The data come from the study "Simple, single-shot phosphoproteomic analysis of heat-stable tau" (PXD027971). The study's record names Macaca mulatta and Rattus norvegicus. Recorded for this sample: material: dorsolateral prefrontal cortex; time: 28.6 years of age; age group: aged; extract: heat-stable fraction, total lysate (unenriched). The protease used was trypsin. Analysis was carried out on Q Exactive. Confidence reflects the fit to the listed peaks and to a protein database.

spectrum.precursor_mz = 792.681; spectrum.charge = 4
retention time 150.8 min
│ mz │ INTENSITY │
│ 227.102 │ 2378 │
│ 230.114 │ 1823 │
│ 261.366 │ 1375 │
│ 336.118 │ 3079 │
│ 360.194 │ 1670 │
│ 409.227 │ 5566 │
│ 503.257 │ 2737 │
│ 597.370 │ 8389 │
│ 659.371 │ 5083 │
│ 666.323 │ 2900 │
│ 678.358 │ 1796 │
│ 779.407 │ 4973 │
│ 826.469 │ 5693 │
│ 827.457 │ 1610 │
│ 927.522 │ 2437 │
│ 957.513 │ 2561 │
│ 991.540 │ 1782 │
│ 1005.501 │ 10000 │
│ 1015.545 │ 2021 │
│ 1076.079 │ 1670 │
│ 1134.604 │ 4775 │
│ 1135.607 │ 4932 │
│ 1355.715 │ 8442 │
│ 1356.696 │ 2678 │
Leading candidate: RDVLITQMGTAQSIGLKPGPVPELGAEPHR [90%]
Modified residues: none; Bonds covered: 11 of 29
Identified fragments: 227.102: int(PE), 230.114: int(TQ), 409.227: y3, 503.257: y9^2, 597.370: b5, 666.323: y6, 678.358: y13^2, 779.407: y7, 826.469: b7, 827.457: y16^2, 927.522: y18^2, 957.513: b8, 991.540: y19^2, 1005.501: y9, 1355.715: y13